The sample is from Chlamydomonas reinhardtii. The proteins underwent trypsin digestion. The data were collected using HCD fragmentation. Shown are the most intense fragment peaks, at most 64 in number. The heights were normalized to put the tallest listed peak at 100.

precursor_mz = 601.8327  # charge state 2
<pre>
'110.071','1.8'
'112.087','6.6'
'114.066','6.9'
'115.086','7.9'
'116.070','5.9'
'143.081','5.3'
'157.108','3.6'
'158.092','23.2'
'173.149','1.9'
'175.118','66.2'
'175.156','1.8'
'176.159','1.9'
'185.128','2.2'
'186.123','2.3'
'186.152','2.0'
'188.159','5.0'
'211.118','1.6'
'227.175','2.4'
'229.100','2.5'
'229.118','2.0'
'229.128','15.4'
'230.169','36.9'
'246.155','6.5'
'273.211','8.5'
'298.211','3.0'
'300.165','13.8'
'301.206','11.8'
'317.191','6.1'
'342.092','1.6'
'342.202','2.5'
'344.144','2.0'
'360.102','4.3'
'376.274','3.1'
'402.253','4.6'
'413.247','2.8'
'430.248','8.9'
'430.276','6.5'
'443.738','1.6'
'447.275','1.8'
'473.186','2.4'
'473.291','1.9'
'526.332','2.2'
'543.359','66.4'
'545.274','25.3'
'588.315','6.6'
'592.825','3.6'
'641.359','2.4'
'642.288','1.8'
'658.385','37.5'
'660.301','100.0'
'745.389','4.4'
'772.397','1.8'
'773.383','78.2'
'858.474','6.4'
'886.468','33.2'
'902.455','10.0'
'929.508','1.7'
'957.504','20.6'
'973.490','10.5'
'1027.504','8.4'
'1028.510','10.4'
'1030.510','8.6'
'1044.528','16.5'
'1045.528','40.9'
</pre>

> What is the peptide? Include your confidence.
- [+229.1629]-AEDDLLAAR, secure, 99%

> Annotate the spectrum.
175.118 is y1, 246.155 is y2, 317.191 is y3, 430.276 is y4, 543.359 is y5, 658.385 is y6, 902.455 is y8, 301.206 is b1, 430.248 is b2, 545.274 is b3, 660.301 is b4, 773.383 is b5, 886.468 is b6, 957.504 is b7, 157.108 is y1-H2O, 158.092 is y1-NH3, 229.128 is y2-NH3, 300.165 is y3-NH3, 413.247 is y4-NH3, 526.332 is y5-NH3, 641.359 is y6-NH3, 642.288 is b4-H2O, 273.211 is a1, 402.253 is a2, 745.389 is a5, 858.474 is a6, 929.508 is a7, 592.825 is precursor-H2O++, 115.086 is AA-CO internal, 143.081 is AA internal, 185.128 is LA internal, 227.175 is LL internal, 229.118 is DL internal, 298.211 is LLA internal, 342.092 is EDD-H2O internal, 342.202 is DLL internal, 344.144 is DDL internal, 360.102 is EDD internal, 473.186 is EDDL internal, 112.087 is immonium R-NH3, 230.169 is cleaved tag